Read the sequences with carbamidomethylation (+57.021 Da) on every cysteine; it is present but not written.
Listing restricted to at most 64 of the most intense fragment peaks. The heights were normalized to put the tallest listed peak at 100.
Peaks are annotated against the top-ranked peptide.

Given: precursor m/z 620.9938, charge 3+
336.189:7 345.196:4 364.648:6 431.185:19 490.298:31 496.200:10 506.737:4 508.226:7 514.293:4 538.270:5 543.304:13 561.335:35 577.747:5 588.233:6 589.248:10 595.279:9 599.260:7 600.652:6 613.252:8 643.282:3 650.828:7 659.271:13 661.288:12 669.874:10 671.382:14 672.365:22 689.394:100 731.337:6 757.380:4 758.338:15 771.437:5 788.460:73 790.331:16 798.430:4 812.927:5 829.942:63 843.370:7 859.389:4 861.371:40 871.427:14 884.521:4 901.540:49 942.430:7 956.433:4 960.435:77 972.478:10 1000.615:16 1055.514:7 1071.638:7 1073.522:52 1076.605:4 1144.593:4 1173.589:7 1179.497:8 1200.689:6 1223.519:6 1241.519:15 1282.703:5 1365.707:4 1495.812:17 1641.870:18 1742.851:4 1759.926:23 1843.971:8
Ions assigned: 490.298 y4, 561.335 y5, 689.394 y6, 345.196 y6 2+, 788.460 y7, 901.540 y8, 1000.615 y9, 1071.638 y10, 1200.689 y11, 1495.812 y14, 829.942 y15 2+, 1759.926 y16, 661.288 b6, 790.331 b7, 861.371 b8, 431.185 b8 2+, 960.435 b9, 1073.522 b10, 650.828 b12 2+, 672.365 y6-NH3, 771.437 y7-NH3, 884.521 y8-NH3, 643.282 b6-H2O, 942.430 b9-H2O, 1055.514 b10-H2O
Best candidate: TTYSAHEAVLVQAPVFK
Match confidence: secure
Elemental formula: C86H133N21O25; Monoisotopic mass: 1859.9781 Da; Matched intensity: 70%; Species: Periconia digitata; Observed mass: 1859.960 Da; Residues the ladder does not order: S4-H6, P14-K17

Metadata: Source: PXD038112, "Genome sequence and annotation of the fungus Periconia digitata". The sample was sourced from Periconia digitata. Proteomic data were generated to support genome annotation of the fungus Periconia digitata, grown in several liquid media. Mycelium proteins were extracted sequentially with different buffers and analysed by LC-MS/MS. Experimental condition: strain: Y3 (CNCM I-4278); material: mycelium. The proteins had been digested by trypsin. Note that the instrument was timsTOF Pro.